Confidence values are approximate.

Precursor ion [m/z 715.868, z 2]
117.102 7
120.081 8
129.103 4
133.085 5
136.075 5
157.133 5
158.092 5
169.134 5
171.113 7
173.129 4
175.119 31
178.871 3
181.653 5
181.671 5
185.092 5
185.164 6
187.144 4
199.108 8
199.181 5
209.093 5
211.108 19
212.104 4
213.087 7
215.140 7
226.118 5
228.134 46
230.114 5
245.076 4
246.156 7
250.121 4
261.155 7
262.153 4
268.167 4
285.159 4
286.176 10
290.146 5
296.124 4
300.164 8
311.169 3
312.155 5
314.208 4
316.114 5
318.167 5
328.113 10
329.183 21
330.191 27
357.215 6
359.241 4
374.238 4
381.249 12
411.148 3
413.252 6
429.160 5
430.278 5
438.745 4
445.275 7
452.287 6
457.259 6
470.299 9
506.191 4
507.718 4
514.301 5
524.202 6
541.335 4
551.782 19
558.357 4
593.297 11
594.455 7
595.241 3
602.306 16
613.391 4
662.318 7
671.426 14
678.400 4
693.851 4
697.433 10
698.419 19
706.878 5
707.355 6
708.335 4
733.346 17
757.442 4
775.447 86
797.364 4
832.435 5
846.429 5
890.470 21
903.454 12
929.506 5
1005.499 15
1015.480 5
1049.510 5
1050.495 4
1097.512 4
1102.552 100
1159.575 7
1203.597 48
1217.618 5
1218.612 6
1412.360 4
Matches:
#1 VQTPDDPTFALAR: very high
Mods: none
Backbone bonds with an ion: 10 of 12
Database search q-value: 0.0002
Observed mass: 1429.721 Da
Peak assignments:
175.119,y1
246.156,y2
359.241,y3
430.278,y4
678.400,y6
775.447,y7
890.470,y8
1005.499,y9
1102.552,y10
551.782,y10^2
1203.597,y11
602.306,y11^2
228.134,b2
329.183,b3
158.092,y1-NH3
413.252,y4-NH3
757.442,y7-H2O
593.297,y11-H2O^2
211.108,b2-NH3
311.169,b3-H2O
312.155,b3-NH3
707.355,prec-NH3^2
171.113,internal TP-CO
185.092,internal PD-CO
199.108,internal TP
212.104,internal QT-H2O
213.087,internal PD
230.114,internal QT
328.113,internal PDD
429.160,internal TPDD
120.081,imm F

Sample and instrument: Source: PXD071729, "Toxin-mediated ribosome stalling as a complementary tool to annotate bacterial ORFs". Taxon: Mycobacterium tuberculosis H37Rv. enzyme=trypsin. Instrument used: Orbitrap Eclipse.